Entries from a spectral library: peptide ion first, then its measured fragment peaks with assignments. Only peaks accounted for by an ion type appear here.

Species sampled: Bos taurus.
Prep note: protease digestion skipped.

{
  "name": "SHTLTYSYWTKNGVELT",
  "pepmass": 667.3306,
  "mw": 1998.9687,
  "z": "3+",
  "ions": [[102.05,12,"y1-H2O+"],[120.07,31,"y1+"],[136.08,30,"imm Y"],[159.09,20,"imm W"],[215.14,12,"y2-H2O+"],[225.10,22,"b2+"],[233.15,16,"y2+"],[251.10,32,"int(YS)"],[326.15,10,"b3+"],[421.22,6,"b4-H2O+"],[522.27,6,"b5-H2O+"],[540.28,12,"b5+"],[685.33,14,"b6-H2O+"],[703.34,7,"b6+"],[760.42,10,"y7+"],[770.36,11,"b13++"],[772.36,31,"b7-H2O+"],[790.37,25,"b7+"],[861.47,15,"y8+"],[935.42,34,"b8-H2O+"],[953.43,25,"b8+"],[1047.54,12,"y9+"],[1139.51,30,"b9+"],[1222.55,8,"b10-H2O+"],[1240.56,16,"b10+"],[1638.79,23,"b14+"],[1749.81,17,"b15-H2O+"],[1750.81,33,"b15-NH3+"],[1767.83,100,"b15+"]]
}
Conf.: near certain, 99%

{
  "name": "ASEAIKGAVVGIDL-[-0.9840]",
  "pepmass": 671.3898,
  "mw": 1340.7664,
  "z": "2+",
  "ions": [[286.14,19,"int(GID)"],[359.16,10,"b4+"],[385.21,13,"int(VGID)"],[606.34,9,"b13++"],[728.40,11,"b8+"],[827.46,47,"b9+"],[853.51,8,"y9-NH3+"],[926.53,43,"b10+"],[983.55,47,"b11+"],[1096.63,9,"b12+"],[1211.66,100,"b13+"]]
}
Conf.: near certain, 99%

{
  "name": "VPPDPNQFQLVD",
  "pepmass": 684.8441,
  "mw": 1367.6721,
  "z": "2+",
  "ions": [[101.07,4,"imm Q"],[120.08,12,"imm F"],[169.13,4,"a2+"],[197.13,7,"b2+"],[213.16,5,"int(LV)"],[233.11,13,"y2+"],[276.13,8,"int(QF)"],[409.21,3,"b4+"],[649.29,4,"int(PPDPNQ)"],[748.36,34,"b7+"],[895.43,17,"b8+"],[1023.48,100,"b9+"],[1119.53,5,"b10-NH3+"],[1136.57,89,"b10+"]]
}
Conf.: near certain, 99%

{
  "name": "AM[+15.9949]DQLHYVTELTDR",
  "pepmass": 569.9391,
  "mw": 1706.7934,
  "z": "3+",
  "ions": [[110.07,4,"imm H"],[136.08,13,"imm Y"],[155.08,3,"b2-CH4SO+"],[175.12,3,"y1+"],[219.08,4,"b2+"],[244.09,4,"int(DQ)"],[356.66,4,"b6++"],[391.19,8,"y3+"],[494.23,3,"int(DQLH)"],[504.28,11,"y4+"],[633.32,11,"y5+"],[648.31,3,"b6-CH4SO+"],[679.34,3,"y11-NH3++"],[712.31,3,"b6+"],[734.37,33,"y6+"],[736.36,3,"y12-H2O++"],[736.85,3,"y12-NH3++"],[811.37,6,"b7-CH4SO+"],[833.43,18,"y7+"],[875.37,10,"b7+"],[910.44,4,"b8-CH4SO+"],[946.44,10,"a8+"],[974.43,5,"b8+"],[996.50,17,"y8+"],[1133.55,16,"y9+"],[1229.61,5,"y10-NH3+"],[1246.64,5,"y10+"],[1489.72,100,"y12+"],[1572.76,9,"y13-CH4SO+"],[1636.76,31,"y13+"],[1707.79,24,"prec+"]]
}
Conf.: near certain, 99%